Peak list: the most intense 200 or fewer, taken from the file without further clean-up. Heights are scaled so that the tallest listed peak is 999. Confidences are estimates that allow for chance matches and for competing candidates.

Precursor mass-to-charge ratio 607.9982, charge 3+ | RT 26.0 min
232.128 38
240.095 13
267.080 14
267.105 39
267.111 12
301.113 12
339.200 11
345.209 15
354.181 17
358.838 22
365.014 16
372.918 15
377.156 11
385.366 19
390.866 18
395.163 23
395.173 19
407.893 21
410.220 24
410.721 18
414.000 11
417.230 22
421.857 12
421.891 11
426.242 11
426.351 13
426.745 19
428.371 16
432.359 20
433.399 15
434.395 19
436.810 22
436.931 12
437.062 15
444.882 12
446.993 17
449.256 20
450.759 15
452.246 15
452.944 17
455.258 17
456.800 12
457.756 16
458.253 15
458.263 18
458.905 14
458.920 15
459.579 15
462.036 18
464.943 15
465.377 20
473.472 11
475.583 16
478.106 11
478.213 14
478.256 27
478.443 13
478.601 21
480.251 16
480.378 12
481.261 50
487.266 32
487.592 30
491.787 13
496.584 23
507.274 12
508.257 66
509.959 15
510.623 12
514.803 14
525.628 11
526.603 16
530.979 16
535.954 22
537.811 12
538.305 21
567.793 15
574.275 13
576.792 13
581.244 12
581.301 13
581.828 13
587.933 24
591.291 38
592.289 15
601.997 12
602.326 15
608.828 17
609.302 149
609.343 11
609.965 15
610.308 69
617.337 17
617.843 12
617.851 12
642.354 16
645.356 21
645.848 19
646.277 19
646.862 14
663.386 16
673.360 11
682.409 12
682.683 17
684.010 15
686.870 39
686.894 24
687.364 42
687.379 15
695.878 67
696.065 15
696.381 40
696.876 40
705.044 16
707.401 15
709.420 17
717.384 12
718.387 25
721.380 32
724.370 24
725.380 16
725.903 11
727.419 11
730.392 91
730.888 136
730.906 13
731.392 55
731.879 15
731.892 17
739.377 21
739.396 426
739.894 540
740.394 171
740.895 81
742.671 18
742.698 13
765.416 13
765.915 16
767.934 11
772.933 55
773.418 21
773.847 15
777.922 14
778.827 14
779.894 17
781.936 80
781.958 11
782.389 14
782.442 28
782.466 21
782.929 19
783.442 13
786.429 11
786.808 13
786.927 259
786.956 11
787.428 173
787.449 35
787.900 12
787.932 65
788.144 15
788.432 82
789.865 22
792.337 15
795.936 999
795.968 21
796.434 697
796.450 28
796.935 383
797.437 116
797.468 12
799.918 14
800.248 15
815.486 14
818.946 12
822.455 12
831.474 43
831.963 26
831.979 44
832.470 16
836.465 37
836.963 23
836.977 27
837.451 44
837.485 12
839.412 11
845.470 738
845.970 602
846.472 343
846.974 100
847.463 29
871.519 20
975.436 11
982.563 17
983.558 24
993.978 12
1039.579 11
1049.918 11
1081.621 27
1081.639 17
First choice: HEQLTPLVRSAGTSLVN [secure, 99%]
Formula: C78H132N24O26
Calculated monoisotopic mass: 1820.9745 Da
Mass error: -0.9 ppm
Intensity explained: 69%
Cleavages seen: 10 of 16
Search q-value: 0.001
Protein match: Apolipoprotein A-II (Apoa2, P09813)
Species: Mus musculus
Measured neutral mass: 1820.973 Da
Peak annotations: y2 at 232.128 | b2 at 267.105 | y3 at 345.209 | b3-H2O at 377.156 | b3 at 395.163 | b7++ at 410.220 | b7++ M+1 at 410.721 | b8-H2O++ at 450.759 | b4 at 508.257 | b9++ at 537.811 | b5-H2O at 591.291 | b5-H2O M+1 at 592.289 | p-H2O+++ at 601.997 | p-NH3+++ at 602.326 | b12++ at 645.356 | b13-H2O++ at 686.870 | b13-NH3++ at 687.364 | b13++ at 695.878 | b13++ M+1 at 696.381 | b13++ M+2 at 696.876 | b14-H2O++ at 730.392 | b14-NH3++ at 730.888 | b14-NH3++ M+1 at 731.392 | b14-NH3++ M+2 at 731.892 | b14++ at 739.396 | b14++ M+1 at 739.894 | b14++ M+2 at 740.394 | b14++ M+3 at 740.895 | b15-H2O++ at 786.927 | b15-H2O++ M+1 at 787.428 | b15-H2O++ M+2 at 787.932 | b15-H2O++ M+3 at 788.432 | b15++ at 795.936 | b15++ M+1 at 796.434 | b15++ M+2 at 796.935 | b15++ M+3 at 797.437 | b16-H2O++ at 836.465 | b16-H2O++ M+1 at 836.963 | b16++ at 845.470 | b16++ M+1 at 845.970 | b16++ M+2 at 846.472 | b16++ M+3 at 846.974

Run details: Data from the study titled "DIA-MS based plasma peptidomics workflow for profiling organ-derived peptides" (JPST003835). Source species: Mus musculus. Sample details: material: plasma; extract: endogenous peptide extract. Take into account that no protease digestion was applied to these peptides. Mass spectrometer used: timsTOF HT.